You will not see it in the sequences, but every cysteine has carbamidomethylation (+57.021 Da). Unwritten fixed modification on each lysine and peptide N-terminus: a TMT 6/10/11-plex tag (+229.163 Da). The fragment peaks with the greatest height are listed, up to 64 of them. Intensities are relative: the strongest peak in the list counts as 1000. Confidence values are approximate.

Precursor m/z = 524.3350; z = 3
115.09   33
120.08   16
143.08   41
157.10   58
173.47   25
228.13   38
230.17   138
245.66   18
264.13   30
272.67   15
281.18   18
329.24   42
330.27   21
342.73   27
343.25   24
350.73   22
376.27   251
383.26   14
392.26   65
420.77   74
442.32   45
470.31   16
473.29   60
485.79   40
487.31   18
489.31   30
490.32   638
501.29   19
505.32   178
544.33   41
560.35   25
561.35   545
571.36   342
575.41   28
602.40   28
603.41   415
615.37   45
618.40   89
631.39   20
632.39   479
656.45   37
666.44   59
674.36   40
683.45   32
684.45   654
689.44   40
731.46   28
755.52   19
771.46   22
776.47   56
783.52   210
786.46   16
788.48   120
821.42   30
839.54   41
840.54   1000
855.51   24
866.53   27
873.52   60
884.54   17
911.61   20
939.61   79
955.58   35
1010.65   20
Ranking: {"VLELVGVAANK": 0.99}
Bonds covered: 10 of 10 | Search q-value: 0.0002 | Protein's organism: Chaetomium thermophilum
Peak annotations:
115.09   33 "int AA-CO"
120.08   16 "unknown"
143.08   41 "int AA"
157.10   58 "int VG"
173.47   25 "unknown"
228.13   38 "int GVA"
230.17   138 "intact tag"
245.66   18 "y2++"
264.13   30 "unknown"
272.67   15 "y3-NH3++"
281.18   18 "y3++"
329.24   42 "b1"
330.27   21 "unknown"
342.73   27 "unknown"
343.25   24 "unknown"
350.73   22 "unknown"
376.27   251 "y1"
383.26   14 "unknown"
392.26   65 "unknown"
420.77   74 "unknown"
442.32   45 "b2"
470.31   16 "unknown"
473.29   60 "y2-NH3"
485.79   40 "unknown"
487.31   18 "unknown"
489.31   30 "unknown"
490.32   638 "y2"
501.29   19 "unknown"
505.32   178 "unknown"
544.33   41 "y3-NH3"
560.35   25 "unknown"
561.35   545 "y3"
571.36   342 "b3"
575.41   28 "unknown"
602.40   28 "unknown"
603.41   415 "unknown"
615.37   45 "y4-NH3"
618.40   89 "unknown"
631.39   20 "unknown"
632.39   479 "y4"
656.45   37 "a4"
666.44   59 "b4-H2O"
674.36   40 "unknown"
683.45   32 "unknown"
684.45   654 "b4"
689.44   40 "unknown"
731.46   28 "y5"
755.52   19 "a5"
771.46   22 "y6-NH3"
776.47   56 "unknown"
783.52   210 "b5"
786.46   16 "unknown"
788.48   120 "y6"
821.42   30 "unknown"
839.54   41 "unknown"
840.54   1000 "b6"
855.51   24 "unknown"
866.53   27 "unknown"
873.52   60 "unknown"
884.54   17 "unknown"
911.61   20 "a7"
939.61   79 "b7"
955.58   35 "unknown"
1010.65   20 "b8"
Probably co-isolated: IFLPPSALEK/3 at m/z 525.00, with 505.32 is y2; 603.41 is b3; 618.40 is y3; 689.44 is y4; 776.47 is y5; 873.52 is y6; 884.54 is b6; 955.58 is b7

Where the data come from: Sample source (organism): Thermochaetoides thermophila. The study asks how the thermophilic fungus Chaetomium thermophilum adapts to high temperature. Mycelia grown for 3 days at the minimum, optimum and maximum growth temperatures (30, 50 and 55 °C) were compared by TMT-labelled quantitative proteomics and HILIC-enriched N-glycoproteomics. Conditions of this sample: strain: CGMCC 3.17990; material: mycelium; medium: CCM medium; time: 3 days growth; temperature: 30, 50 and 55 °C mixed in one TMT set; fraction: 3. Peptides were generated by digestion with trypsin. The instrument was Q Exactive Plus, and the fragmentation method was HCD.